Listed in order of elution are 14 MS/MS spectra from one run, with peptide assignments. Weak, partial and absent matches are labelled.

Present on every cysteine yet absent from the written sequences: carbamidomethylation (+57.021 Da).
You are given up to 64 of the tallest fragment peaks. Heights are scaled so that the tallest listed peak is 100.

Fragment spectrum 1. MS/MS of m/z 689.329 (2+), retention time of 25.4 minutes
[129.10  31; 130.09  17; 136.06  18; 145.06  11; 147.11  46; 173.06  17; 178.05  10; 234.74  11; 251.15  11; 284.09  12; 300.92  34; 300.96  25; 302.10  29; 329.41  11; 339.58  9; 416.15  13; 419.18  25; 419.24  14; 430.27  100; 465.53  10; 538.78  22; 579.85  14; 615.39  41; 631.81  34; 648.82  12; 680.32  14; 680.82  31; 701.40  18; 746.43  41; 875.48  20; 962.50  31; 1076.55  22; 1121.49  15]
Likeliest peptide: DGENSEMGKPSVK
Posterior probability: 0.99
Formula: C55H92N16O23S
Calculated mass: 1376.6242 Da
Precursor neutral mass: 1376.643 Da
Fragment matches: 430.27 is y4 | 147.11 is y1 | 746.43 is y7 | 615.39 is y6 | 631.81 is y12(2+) | 129.10 is y1-H2O | 680.82 is parent-NH3(2+) | 962.50 is y9 | 302.10 is b3 | 1076.55 is y10 | 538.78 is y10(2+) | 875.48 is y8 | 173.06 is b2 | 130.09 is y1-NH3 | 680.32 is parent-H2O(2+) | 416.15 is b4 | 284.09 is b3-H2O | 145.06 is a2

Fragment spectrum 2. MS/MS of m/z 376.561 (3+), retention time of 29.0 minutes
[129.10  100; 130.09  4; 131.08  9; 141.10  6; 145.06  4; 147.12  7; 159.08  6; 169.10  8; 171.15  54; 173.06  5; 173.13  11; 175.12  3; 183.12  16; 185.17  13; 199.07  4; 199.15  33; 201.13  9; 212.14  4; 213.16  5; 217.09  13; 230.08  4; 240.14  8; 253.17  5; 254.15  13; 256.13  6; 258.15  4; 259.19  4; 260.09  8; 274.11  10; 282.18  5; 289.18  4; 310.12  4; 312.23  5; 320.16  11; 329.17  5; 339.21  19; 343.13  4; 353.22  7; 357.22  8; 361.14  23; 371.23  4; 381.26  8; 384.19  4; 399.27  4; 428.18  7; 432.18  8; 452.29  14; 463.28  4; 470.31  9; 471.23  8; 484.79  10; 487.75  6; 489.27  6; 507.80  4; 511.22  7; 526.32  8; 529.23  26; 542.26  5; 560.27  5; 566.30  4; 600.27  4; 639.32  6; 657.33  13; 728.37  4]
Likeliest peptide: IRQQLDNIK
Posterior probability: 0.90
Formula: C48H86N16O15
Calculated mass: 1126.6459 Da
Precursor neutral mass: 1126.661 Da
Fragment matches: 526.32 is b4 | 357.22 is y3-NH3 | 147.12 is y1 | 489.27 is y4 | 253.17 is b2-NH3 | 130.09 is y1-NH3 | 507.80 is y8(2+)

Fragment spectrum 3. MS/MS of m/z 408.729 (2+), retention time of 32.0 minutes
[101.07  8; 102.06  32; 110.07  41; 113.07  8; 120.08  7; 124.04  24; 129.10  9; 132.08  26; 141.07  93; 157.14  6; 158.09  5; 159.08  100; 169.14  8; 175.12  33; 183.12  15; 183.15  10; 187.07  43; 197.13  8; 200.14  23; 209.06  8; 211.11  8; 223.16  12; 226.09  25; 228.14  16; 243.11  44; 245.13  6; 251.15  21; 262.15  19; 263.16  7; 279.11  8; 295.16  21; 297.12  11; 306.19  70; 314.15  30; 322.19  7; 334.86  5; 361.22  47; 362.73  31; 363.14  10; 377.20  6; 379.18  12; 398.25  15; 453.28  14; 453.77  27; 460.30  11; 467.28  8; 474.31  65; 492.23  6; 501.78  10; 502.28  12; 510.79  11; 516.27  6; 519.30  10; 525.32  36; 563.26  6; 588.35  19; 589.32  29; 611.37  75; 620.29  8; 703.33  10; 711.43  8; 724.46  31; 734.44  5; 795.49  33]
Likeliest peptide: unidentified
Precursor neutral mass: 815.443 Da

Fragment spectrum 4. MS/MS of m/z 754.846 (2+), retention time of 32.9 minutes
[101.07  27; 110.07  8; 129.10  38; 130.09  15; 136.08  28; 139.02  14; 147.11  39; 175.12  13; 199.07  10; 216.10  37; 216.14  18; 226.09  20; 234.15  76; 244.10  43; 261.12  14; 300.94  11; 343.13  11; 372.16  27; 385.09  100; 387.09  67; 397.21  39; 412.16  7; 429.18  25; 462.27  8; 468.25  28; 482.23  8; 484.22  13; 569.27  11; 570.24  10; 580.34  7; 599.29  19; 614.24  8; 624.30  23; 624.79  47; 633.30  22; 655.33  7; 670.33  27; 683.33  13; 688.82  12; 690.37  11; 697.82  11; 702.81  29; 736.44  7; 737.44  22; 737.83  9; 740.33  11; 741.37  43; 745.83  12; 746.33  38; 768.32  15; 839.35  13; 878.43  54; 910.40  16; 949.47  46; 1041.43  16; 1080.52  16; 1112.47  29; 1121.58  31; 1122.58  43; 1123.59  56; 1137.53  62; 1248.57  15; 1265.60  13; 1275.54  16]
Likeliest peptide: NEQGMAHAAMAYSK
Posterior probability: 0.99
Formula: C62H97N19O21S2
Calculated mass: 1507.6548 Da
Precursor neutral mass: 1507.677 Da
Fragment matches: 234.15 is y2 | 1137.53 is y11 | 878.43 is y8 | 624.79 is y12-NH3(2+) | 949.47 is y9 | 741.37 is y7 | 244.10 is b2 | 397.21 is y3 | 147.11 is y1 | 746.33 is parent-NH3(2+) | 129.10 is y1-H2O | 216.10 is a2 | 1112.47 is b11 | 136.08 is immonium Y | 468.25 is y4 | 101.07 is immonium Q | 670.33 is y6 | 372.16 is b3 | 429.18 is b4 | 624.30 is y12-H2O(2+) | 633.30 is y12(2+) | 226.09 is b2-H2O | 599.29 is y5 | 216.14 is y2-H2O | 1275.54 is b12 | 1080.52 is y10 | 910.40 is b9 | 1041.43 is b10 | 1248.57 is y12-NH3 | 768.32 is b7 | 130.09 is y1-NH3 | 1265.60 is y12 | 839.35 is b8 | 688.82 is y13-H2O(2+) | 745.83 is parent-H2O(2+) | 569.27 is y11(2+) | 697.82 is y13(2+) | 110.07 is immonium H | 412.16 is b4-NH3

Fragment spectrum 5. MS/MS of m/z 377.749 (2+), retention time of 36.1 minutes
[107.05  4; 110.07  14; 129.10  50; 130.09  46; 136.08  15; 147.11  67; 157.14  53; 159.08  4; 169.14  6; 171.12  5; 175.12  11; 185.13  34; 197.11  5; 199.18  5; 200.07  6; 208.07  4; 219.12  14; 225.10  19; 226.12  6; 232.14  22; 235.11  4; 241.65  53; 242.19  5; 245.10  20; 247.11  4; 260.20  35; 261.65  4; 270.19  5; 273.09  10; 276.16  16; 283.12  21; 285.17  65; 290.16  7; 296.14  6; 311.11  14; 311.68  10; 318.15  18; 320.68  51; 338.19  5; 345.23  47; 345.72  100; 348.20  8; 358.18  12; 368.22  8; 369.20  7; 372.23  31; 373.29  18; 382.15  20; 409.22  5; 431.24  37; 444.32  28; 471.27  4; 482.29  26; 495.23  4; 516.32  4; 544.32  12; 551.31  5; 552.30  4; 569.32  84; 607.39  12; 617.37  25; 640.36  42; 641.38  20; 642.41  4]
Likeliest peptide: none found
Precursor neutral mass: 753.483 Da

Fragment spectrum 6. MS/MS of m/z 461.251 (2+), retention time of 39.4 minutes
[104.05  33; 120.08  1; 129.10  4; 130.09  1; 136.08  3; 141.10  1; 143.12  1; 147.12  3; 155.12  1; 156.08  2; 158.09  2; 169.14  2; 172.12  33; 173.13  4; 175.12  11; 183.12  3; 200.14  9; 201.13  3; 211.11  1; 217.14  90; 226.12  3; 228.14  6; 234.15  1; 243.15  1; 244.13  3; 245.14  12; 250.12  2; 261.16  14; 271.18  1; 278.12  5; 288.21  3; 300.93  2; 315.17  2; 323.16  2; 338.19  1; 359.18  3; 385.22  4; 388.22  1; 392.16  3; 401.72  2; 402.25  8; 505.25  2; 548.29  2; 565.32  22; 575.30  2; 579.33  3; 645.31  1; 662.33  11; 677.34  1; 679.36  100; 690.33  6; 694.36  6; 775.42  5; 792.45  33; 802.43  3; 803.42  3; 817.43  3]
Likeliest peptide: NLDQLYR
Posterior probability: 0.70
Precursor neutral mass: 920.487 Da
Fragment matches: 175.12 is y1 | 200.14 is a2 | 228.14 is b2 | 694.36 is y5 | 579.33 is y4 | 136.08 is immonium Y | 158.09 is y1-NH3 | 315.17 is a3 | 211.11 is b2-NH3 | 338.19 is y2 | 677.34 is y5-NH3
Likely co-fragmented peptide: MLNYNIR (2+, m/z 462.25): 245.14 is b2 | 288.21 is y2 | 359.18 is b3 | 402.25 is y3 | 565.32 is y4 | 679.36 is y5 | 792.45 is y6

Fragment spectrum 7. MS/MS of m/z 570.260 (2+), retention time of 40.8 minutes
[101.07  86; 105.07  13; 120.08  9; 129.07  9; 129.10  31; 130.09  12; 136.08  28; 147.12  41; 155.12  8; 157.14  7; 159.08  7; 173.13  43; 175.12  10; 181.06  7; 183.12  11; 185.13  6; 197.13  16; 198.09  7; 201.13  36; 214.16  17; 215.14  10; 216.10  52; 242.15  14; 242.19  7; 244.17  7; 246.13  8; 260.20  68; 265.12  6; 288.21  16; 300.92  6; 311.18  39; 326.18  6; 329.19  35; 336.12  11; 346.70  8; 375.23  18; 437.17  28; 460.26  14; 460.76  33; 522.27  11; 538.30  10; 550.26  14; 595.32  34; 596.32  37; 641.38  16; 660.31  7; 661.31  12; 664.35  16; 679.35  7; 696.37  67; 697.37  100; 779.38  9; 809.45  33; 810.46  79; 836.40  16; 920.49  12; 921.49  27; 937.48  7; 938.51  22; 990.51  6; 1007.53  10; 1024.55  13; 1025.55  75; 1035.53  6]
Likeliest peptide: none found
Precursor neutral mass: 1138.505 Da

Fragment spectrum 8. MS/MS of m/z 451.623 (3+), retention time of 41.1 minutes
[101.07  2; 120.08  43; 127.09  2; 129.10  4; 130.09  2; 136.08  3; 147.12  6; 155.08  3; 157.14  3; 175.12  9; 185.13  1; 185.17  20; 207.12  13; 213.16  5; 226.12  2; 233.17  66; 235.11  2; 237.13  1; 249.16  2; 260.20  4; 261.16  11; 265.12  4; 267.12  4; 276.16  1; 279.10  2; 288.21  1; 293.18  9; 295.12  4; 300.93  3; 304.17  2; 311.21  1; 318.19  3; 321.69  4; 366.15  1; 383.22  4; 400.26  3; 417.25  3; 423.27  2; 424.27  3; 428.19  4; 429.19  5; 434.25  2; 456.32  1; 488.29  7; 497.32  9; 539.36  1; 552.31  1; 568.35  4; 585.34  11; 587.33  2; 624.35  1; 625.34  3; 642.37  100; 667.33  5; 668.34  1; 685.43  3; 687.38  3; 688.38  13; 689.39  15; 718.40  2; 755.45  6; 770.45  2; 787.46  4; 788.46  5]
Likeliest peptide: no confident match
Precursor neutral mass: 1351.847 Da

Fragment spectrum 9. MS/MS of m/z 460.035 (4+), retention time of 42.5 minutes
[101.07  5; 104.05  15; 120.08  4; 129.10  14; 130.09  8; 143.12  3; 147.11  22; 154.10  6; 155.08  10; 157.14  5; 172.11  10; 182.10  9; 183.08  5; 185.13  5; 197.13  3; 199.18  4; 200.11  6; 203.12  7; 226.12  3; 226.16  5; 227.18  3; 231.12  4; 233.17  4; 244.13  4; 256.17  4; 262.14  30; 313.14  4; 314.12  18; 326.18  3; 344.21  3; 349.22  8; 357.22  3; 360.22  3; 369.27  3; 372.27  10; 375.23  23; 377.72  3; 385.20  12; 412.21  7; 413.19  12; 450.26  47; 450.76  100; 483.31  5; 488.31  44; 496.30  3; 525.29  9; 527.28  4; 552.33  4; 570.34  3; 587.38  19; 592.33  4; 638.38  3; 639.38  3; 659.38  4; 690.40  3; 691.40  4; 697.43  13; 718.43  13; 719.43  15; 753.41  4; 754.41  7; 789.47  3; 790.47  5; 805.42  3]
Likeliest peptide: RVLNSTTALALPEVPKK
Posterior probability: 0.90
Formula: C82H145N23O24
Calculated mass: 1836.0833 Da
Precursor neutral mass: 1836.111 Da
Fragment matches: 147.11 is y1 | 129.10 is y1-H2O | 697.43 is y6 | 372.27 is y3 | 130.09 is y1-NH3 | 349.22 is y6(2+) | 483.31 is b4 | 120.08 is b2-NH3(2+) | 552.33 is b5-H2O | 369.27 is b3 | 570.34 is b5 | 377.72 is b7-H2O(2+)

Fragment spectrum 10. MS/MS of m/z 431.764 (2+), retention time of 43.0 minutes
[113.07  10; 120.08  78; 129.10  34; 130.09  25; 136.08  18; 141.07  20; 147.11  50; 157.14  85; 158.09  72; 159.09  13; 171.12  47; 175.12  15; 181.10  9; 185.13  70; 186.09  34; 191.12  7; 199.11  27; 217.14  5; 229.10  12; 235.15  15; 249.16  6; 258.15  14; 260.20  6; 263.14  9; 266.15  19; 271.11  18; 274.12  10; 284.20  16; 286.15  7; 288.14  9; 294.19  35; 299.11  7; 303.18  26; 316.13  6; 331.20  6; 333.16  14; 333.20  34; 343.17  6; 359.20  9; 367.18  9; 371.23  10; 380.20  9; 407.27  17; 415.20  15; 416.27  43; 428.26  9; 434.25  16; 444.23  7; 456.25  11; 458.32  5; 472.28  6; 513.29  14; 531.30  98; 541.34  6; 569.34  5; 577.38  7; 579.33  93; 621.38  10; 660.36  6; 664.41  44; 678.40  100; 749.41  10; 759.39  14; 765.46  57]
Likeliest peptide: PTSGILFK
Posterior probability: 0.90
Formula: C41H67N9O11
Calculated mass: 861.4960 Da
Precursor neutral mass: 861.513 Da
Fragment matches: 120.08 is immonium F | 765.46 is y7 | 147.11 is y1 | 171.12 is a2 | 664.41 is y6 | 294.19 is y2 | 129.10 is y1-H2O | 199.11 is b2 | 130.09 is y1-NH3 | 407.27 is y3 | 284.20 is int(GIL) | 258.15 is a3 | 456.25 is b5 | 371.23 is int(SGIL) | 359.20 is int(TSGI) | 181.10 is b2-H2O | 428.26 is a5 | 577.38 is y5 | 343.17 is b4 | 541.34 is a6 | 569.34 is b6
Likely co-fragmented peptide: NAFPTWK (2+, m/z 432.23): 186.09 is b2 | 333.16 is b3 | 333.20 is y2 | 434.25 is y3 | 531.30 is y4 | 749.41 is y6

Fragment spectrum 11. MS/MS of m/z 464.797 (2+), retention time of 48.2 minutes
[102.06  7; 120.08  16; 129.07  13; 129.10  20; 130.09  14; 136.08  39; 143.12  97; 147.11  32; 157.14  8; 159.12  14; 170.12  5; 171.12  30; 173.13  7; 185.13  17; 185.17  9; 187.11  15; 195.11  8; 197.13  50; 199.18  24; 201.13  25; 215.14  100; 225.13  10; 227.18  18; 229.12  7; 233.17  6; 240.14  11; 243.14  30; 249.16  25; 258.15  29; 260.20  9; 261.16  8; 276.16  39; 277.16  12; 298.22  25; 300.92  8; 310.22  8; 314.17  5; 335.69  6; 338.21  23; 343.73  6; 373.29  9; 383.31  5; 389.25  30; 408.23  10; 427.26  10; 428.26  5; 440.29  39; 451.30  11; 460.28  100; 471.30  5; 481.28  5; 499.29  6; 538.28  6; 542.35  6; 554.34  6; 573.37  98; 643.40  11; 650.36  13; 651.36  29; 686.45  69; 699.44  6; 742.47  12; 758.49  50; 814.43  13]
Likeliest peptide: EIILAIEK
Posterior probability: 0.98
Formula: C43H77N9O13
Calculated mass: 927.5641 Da
Precursor neutral mass: 927.579 Da
Fragment matches: 215.14 is a2 | 460.28 is y4 | 573.37 is y5 | 686.45 is y6 | 276.16 is y2 | 147.11 is y1 | 243.14 is b2 | 389.25 is y3 | 258.15 is y2-H2O | 298.22 is int(ILA) | 199.18 is int(II-CO) | 338.21 is b3-H2O | 129.10 is y1-H2O | 227.18 is int(II) | 185.13 is int(LA) | 130.09 is y1-NH3 | 451.30 is b4-H2O | 225.13 is b2-H2O | 427.26 is int(LAIE) | 157.14 is int(LA-CO) | 102.06 is a1 | 343.73 is y6(2+) | 314.17 is int(AIE)

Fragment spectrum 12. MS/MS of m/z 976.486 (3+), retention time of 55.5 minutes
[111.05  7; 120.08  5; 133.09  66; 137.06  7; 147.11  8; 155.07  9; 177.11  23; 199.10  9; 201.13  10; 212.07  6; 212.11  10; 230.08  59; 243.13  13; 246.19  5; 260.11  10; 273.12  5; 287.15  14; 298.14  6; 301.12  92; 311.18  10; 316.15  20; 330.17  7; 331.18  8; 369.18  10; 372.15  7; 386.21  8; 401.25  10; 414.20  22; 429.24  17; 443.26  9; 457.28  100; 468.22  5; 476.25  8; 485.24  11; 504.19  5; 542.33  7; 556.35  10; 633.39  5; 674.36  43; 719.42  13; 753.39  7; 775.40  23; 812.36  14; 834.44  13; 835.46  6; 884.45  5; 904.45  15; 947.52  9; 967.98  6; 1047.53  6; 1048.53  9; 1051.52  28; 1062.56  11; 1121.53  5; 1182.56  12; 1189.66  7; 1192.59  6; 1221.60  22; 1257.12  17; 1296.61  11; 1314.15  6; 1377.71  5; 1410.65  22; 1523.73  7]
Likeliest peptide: unidentified
Precursor neutral mass: 2926.436 Da

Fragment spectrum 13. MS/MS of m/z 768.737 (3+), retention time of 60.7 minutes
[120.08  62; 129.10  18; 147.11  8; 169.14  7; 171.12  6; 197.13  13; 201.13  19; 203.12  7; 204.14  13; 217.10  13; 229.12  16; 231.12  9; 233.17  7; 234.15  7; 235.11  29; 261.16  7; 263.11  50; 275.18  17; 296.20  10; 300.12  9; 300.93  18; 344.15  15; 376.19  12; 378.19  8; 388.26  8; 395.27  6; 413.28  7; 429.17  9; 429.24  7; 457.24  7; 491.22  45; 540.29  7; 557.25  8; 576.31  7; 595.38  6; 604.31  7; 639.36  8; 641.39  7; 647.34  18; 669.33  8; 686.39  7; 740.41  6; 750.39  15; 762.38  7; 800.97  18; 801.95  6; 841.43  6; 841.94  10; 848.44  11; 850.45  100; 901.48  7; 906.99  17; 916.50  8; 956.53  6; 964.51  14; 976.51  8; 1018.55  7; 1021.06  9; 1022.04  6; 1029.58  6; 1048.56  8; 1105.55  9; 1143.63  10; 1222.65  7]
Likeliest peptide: no confident match
Precursor neutral mass: 2303.189 Da

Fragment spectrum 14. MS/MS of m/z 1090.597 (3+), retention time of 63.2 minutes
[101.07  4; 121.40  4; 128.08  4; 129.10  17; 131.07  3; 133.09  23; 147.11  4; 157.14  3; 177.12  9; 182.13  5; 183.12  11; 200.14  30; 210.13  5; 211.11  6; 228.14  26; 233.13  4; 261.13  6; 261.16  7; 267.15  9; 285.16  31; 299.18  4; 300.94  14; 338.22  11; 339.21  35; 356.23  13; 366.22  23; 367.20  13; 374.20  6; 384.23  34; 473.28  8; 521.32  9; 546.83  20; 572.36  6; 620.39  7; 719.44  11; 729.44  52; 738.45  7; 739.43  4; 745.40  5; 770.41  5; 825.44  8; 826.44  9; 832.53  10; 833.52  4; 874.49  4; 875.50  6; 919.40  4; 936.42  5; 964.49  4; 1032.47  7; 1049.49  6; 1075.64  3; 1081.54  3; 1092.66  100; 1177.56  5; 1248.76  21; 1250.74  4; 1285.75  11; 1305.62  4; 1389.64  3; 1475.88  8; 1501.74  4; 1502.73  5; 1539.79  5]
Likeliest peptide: unknown
Precursor neutral mass: 3268.769 Da

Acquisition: Conditions of this sample: material: bacterial cells; medium: meat simulation medium; time: exponential growth phase. Digestion was done with trypsin. Instrument = Q Exactive HF-X; fragmentation = HCD.